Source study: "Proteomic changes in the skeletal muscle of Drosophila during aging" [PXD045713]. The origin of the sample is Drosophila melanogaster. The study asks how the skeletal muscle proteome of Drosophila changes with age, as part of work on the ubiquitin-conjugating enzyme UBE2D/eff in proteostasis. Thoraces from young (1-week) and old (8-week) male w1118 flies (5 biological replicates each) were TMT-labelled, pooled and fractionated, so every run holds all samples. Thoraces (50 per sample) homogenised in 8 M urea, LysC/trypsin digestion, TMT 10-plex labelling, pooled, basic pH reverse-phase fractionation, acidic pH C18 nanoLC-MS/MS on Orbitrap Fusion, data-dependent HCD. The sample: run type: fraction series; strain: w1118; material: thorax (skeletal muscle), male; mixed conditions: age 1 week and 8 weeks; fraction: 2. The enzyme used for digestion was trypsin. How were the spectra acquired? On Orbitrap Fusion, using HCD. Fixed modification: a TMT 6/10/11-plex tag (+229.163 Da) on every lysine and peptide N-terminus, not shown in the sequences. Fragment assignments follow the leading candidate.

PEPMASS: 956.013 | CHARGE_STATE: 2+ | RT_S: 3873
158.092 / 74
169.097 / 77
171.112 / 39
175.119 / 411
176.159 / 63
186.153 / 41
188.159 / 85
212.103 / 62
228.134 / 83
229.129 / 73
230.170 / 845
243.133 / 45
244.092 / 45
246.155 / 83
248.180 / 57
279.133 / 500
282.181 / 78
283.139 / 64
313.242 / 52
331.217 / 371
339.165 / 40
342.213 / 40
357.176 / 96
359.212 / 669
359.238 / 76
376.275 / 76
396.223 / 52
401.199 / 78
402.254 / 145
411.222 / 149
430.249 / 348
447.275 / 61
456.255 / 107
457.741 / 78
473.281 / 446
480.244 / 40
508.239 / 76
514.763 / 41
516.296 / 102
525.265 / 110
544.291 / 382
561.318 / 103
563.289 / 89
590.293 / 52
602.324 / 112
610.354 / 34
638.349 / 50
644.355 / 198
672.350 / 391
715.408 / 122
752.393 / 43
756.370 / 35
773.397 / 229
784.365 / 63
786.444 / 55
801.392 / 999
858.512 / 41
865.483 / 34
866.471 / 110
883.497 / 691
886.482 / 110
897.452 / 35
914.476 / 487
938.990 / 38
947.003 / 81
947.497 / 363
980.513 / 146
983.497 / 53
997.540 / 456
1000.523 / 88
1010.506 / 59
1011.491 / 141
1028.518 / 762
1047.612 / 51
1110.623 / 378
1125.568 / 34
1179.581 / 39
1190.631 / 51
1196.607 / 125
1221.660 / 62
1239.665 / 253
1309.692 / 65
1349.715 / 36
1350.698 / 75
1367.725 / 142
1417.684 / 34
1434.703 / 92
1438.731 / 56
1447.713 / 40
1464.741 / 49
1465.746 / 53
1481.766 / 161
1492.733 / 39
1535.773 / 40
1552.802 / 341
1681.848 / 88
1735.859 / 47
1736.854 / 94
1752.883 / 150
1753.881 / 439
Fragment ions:
175.119,y1 +R
246.155,y2 +A
359.238,y3 +L
473.281,y4 +N
602.324,y5 +E
715.408,y6 +L
786.444,y7 +A
883.497,y8 +P
997.540,y9 +N
1110.623,y10 +I
1239.665,y11 +E
1367.725,y12 +Q
1481.766,y13 +N
359.212,b1 +E
430.249,b2 +A
544.291,b3 +N
672.350,b4 +Q
801.392,b5 +E
914.476,b6 +I
1028.518,b7 +N
1125.568,b8 +P
1196.607,b9 +A
1309.692,b10 +L
1438.731,b11 +E
158.092,y1-NH3
229.129,y2-NH3
342.213,y3-NH3
456.255,y4-NH3
865.483,y8-H2O
866.471,y8-NH3
980.513,y9-NH3
1221.660,y11-H2O
1349.715,y12-H2O
1350.698,y12-NH3
1464.741,y13-NH3
784.365,b5-NH3
897.452,b6-NH3
1010.506,b7-H2O
1011.491,b7-NH3
1179.581,b9-NH3
331.217,a1
402.254,a2
516.296,a3
644.355,a4
773.397,a5
886.482,a6
1000.523,a7
947.003,precursor-H2O^2+
947.497,precursor-NH3^2+
169.097,PA internal
212.103,NP internal
228.134,IN internal
243.133,EI internal
244.092,EN internal
282.181,PAL internal
283.139,NPA internal
339.165,EIN-H2O internal
357.176,EIN internal
396.223,INPA internal
411.222,PALE internal
525.265,PALEN internal
638.349,PALENL internal
230.170,whole tag
1465.746,y13-NH3 13C
Rank 1: EANQEINPALENLAR
Match confidence: 0.99
Mods: only the fixed ones | Intensity explained: 79% | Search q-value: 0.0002 | Protein: ATP-dependent RNA helicase p62 (Rm62, P19109) | Protein's organism: Drosophila melanogaster | Measured neutral mass: 1910.011 Da | Order not shown by the fragments: none